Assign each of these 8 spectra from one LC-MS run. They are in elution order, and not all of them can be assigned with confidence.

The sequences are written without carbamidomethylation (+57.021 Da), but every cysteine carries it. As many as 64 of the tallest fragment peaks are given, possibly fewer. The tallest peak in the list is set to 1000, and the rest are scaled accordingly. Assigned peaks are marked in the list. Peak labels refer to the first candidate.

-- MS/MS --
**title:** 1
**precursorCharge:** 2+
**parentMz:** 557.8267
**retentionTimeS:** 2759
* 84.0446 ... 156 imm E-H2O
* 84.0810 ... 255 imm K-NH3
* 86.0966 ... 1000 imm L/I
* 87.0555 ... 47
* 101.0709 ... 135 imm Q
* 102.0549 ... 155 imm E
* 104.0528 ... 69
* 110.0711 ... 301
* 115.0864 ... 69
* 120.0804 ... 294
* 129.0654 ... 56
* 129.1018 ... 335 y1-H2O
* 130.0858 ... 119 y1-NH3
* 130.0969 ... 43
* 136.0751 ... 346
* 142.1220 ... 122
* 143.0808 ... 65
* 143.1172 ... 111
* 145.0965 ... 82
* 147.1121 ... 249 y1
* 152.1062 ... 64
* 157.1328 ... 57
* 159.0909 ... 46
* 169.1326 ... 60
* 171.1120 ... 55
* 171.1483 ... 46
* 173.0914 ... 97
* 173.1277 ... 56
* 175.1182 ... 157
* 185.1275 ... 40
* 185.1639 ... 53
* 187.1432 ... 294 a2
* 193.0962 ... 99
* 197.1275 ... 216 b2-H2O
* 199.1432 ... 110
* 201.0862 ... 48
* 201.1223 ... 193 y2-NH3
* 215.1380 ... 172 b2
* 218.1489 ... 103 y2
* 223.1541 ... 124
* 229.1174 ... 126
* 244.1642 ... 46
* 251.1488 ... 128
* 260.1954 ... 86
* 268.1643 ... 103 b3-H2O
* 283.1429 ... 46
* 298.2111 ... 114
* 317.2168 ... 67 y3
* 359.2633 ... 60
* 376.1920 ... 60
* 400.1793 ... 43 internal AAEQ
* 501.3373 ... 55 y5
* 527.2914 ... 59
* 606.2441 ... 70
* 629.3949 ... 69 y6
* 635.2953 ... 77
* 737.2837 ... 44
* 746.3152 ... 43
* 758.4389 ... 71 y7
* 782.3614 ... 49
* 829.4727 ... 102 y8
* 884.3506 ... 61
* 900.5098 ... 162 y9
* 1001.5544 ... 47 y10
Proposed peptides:
* LTAAEQALVAK - high, 99%
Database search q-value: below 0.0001
Species: Sparus aurata
Observed mass: 1113.639 Da
Looks chimeric with: VEFMDDSNR (2+, m/z 556.74): y1 175.12, b2 229.12, y3 376.19, y5 606.24, y6 737.28, y7 884.35

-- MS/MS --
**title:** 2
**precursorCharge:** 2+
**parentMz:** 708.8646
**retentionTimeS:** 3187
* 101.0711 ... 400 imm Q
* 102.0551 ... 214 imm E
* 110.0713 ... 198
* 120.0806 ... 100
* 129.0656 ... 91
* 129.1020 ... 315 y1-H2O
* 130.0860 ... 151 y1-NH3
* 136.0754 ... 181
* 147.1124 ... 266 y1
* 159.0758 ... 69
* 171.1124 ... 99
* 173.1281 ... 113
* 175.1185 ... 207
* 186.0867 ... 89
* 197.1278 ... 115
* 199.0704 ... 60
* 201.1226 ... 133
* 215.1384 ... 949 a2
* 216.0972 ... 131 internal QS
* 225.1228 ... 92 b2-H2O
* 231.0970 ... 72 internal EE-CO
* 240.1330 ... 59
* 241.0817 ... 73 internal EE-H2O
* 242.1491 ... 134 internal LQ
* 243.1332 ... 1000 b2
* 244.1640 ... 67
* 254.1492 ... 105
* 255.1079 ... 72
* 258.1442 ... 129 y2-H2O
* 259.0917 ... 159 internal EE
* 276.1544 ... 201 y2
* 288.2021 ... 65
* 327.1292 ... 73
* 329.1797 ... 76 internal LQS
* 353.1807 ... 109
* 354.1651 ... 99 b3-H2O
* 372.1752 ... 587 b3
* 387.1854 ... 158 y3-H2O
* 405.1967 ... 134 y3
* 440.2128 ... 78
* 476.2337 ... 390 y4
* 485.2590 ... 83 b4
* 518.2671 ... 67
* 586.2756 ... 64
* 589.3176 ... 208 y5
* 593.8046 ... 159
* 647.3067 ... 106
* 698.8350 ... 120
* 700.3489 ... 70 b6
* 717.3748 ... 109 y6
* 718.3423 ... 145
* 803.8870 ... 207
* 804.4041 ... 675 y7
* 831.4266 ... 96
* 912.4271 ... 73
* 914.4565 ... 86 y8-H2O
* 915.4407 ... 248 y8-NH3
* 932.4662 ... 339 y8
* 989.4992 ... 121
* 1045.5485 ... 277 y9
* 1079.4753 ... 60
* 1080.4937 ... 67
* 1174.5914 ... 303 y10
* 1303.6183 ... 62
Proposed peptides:
* LEELQSQIAEEK - high, 99%
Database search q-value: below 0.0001
Species: Sparus aurata
Observed mass: 1415.715 Da

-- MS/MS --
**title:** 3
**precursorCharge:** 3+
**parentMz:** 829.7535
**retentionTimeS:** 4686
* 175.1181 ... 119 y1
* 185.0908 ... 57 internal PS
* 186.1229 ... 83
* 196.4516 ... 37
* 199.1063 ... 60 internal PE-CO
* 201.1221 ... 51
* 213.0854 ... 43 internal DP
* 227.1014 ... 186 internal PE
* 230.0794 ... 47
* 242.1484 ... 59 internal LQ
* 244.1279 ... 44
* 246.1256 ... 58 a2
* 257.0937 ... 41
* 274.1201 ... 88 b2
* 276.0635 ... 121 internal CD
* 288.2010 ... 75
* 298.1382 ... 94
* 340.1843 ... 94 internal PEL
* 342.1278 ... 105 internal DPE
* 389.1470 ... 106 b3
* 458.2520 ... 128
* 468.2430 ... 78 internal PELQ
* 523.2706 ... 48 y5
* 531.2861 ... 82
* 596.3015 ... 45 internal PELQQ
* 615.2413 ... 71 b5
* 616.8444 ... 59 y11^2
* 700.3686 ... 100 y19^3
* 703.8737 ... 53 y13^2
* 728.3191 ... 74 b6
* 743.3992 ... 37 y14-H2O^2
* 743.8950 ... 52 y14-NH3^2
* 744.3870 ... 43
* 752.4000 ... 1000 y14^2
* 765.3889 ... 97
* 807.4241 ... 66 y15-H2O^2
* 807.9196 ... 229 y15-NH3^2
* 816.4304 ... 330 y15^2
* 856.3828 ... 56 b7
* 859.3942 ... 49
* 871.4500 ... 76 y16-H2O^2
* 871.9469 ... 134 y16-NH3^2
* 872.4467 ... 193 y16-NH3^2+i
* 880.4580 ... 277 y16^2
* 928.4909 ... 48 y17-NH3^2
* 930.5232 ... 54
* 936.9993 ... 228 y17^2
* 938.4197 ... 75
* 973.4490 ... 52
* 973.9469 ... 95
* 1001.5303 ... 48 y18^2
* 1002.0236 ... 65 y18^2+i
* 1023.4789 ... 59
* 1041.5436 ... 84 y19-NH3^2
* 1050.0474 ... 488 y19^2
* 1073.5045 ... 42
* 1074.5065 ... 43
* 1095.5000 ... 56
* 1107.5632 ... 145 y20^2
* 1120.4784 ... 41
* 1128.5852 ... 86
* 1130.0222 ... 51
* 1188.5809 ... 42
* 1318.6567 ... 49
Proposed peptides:
* LCDPELQQPSSPELTLRPGHGR - high, 99%
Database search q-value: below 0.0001
Species: Sparus aurata
Observed mass: 2486.239 Da

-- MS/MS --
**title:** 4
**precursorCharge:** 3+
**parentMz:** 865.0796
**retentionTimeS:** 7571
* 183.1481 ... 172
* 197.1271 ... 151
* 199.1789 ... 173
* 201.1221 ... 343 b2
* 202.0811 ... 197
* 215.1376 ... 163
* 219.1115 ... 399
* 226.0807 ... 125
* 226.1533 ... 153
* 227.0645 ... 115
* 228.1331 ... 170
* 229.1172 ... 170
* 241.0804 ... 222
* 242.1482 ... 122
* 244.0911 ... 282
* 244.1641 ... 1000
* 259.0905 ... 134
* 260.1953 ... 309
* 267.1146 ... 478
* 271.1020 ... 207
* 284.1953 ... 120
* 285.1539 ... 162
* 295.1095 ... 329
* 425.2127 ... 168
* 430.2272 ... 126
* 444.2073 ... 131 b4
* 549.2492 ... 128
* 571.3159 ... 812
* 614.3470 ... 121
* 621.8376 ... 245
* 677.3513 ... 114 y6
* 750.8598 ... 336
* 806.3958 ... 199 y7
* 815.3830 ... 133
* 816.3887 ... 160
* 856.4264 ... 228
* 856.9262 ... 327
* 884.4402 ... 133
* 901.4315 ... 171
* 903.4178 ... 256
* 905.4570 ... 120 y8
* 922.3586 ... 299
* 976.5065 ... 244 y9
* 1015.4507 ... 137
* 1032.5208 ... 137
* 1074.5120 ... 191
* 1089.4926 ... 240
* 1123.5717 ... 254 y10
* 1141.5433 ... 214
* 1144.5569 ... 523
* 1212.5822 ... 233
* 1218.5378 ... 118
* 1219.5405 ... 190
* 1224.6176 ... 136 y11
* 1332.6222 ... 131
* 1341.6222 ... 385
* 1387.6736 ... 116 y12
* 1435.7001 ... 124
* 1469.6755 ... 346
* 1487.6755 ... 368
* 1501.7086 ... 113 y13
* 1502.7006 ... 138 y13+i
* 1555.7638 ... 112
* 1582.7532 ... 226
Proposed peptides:
* SLQDIENEYNYTFAVEESASKR - fairly high, 90%
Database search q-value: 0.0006
Species: Sparus aurata
Observed mass: 2592.217 Da

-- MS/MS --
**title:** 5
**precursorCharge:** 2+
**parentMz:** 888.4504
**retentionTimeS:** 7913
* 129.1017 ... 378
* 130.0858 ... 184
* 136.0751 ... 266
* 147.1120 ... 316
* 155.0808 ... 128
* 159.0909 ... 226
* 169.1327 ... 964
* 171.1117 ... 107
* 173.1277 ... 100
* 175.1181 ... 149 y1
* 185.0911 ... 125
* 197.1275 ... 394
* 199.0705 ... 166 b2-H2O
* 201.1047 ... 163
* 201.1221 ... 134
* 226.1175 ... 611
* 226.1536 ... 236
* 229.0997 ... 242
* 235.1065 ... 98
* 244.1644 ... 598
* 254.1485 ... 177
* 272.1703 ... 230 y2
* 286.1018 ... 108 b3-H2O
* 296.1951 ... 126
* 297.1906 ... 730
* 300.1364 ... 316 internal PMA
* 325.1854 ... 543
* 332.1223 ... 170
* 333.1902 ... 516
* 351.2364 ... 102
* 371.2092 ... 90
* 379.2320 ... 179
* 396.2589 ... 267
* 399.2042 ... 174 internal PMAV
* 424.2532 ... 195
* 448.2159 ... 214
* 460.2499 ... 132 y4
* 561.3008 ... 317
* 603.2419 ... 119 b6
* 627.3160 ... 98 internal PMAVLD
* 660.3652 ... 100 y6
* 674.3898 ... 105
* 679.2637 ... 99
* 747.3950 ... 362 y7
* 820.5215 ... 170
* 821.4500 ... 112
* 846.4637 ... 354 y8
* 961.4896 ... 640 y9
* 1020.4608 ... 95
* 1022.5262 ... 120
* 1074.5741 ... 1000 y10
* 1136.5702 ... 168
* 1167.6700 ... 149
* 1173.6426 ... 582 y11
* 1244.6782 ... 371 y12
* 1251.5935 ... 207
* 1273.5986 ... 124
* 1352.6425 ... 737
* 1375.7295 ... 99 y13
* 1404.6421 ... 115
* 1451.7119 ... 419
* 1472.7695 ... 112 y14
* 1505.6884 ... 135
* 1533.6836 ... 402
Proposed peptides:
* DTSPMAVLDVSSLSTPR - fairly high, 90%
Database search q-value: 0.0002
Species: Sparus aurata
Observed mass: 1774.886 Da
Looks chimeric with: AGPVVTDNSNFILDWK (2+, m/z 888.45): y1 147.11, b3 226.12, b4 325.19, y2 333.19, b5 424.25, y3 448.22, y4 561.30, y6 821.45, y8 1022.53, y9 1136.57, y10 1251.59, y11 1352.64, y12 1451.71

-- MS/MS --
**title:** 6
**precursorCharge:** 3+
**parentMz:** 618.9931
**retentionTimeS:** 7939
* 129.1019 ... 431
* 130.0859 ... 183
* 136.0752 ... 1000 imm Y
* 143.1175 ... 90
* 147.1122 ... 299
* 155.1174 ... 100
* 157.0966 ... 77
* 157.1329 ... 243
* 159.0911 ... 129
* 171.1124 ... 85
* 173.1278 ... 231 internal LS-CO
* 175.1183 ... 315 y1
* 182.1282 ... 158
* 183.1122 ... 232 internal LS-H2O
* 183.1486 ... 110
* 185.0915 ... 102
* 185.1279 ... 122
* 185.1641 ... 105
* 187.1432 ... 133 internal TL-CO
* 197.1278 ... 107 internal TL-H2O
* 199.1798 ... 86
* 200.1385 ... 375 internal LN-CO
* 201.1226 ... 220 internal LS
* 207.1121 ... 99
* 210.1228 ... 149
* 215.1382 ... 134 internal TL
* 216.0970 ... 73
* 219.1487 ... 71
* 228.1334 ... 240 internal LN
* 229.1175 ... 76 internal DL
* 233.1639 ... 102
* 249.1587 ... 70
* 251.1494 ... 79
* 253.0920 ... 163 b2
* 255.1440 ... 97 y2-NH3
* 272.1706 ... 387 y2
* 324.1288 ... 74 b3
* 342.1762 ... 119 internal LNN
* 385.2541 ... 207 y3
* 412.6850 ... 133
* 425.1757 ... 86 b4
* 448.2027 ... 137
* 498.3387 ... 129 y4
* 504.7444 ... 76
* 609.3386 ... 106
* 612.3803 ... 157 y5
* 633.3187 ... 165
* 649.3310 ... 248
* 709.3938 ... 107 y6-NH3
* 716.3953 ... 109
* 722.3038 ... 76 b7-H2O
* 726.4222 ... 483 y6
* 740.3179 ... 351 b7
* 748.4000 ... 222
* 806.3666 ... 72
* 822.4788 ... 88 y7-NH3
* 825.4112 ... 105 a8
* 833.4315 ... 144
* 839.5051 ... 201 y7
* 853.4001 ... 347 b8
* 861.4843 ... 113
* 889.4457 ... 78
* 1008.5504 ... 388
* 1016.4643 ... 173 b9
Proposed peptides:
* DHATLSDLYLNNIIPR - high, 99%
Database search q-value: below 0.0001
Species: Sparus aurata
Observed mass: 1853.957 Da

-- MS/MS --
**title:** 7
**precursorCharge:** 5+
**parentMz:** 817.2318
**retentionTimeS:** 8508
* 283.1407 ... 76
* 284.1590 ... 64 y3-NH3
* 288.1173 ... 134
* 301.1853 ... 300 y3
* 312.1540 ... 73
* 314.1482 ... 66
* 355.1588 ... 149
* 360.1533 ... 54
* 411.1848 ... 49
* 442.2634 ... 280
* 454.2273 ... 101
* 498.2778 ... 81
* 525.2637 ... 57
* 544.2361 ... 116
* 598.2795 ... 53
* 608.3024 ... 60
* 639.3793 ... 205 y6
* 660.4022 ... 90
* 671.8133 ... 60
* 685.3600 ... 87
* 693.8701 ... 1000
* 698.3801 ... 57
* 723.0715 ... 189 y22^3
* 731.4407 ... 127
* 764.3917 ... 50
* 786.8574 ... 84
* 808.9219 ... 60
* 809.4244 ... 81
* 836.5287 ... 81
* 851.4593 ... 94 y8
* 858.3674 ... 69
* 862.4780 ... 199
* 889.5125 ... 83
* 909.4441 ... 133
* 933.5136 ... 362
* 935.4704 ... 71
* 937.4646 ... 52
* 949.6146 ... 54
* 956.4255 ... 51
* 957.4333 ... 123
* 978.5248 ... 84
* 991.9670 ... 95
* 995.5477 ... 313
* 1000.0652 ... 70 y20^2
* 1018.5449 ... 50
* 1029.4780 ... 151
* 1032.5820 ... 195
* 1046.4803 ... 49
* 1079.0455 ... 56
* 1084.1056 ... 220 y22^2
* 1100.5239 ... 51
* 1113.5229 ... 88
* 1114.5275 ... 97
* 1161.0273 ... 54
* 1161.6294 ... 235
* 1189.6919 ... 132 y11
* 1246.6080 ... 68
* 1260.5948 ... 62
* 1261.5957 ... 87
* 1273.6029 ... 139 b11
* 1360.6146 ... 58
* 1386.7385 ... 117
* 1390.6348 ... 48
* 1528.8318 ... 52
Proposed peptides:
* MLPAMDRPM(ox)TLPSFPDVPAGGPEVGVTLPLKPDPQIPGK - very low, 30%
* MLPAM(ox)DRPMTLPSFPDVPAGGPEVGVTLPLKPDPQIPGK - very low, 20%
* M(ox)LPAMDRPMTLPSFPDVPAGGPEVGVTLPLKPDPQIPGK - very low, 10%
Too few site-determining ions to place the modification firmly.
Observed mass: 4081.123 Da

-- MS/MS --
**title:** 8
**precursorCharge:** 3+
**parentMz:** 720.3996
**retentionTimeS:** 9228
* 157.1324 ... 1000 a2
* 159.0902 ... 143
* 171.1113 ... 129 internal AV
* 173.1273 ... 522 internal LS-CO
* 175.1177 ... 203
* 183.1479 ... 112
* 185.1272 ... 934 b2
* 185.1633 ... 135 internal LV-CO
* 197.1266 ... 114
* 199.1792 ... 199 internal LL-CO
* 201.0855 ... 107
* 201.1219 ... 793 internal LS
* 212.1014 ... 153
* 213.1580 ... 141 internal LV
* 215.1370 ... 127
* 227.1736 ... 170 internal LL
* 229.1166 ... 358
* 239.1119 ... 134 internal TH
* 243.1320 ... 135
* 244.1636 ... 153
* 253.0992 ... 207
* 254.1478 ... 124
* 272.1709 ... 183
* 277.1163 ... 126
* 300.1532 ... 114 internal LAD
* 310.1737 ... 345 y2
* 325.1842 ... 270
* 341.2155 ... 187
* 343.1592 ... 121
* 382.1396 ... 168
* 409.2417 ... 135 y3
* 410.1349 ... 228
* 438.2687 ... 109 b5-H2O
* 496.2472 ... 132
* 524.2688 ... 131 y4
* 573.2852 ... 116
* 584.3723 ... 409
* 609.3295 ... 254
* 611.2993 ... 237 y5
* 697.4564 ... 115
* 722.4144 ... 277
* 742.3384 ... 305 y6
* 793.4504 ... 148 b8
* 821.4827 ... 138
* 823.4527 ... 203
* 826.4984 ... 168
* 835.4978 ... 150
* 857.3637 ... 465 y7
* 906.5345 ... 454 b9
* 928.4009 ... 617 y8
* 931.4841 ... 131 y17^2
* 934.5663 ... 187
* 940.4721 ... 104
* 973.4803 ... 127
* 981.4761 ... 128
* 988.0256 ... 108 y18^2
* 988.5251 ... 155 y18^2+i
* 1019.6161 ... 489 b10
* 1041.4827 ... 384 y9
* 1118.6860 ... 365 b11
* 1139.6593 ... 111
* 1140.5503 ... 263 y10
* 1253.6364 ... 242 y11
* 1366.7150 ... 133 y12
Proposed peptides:
* ALLSAVTHLLVLADMSDVYK - high, 99%
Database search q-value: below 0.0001
Species: Sparus aurata
Observed mass: 2158.177 Da

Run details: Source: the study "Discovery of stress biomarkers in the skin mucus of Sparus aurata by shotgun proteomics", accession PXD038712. Organism: Sparus aurata. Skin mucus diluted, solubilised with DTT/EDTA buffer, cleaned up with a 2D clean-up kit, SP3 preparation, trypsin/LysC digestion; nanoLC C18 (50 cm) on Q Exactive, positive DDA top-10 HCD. Experimental condition: material: skin mucus; treatment: hypoxia. Cleavage enzyme: trypsin. Data were collected on Q Exactive.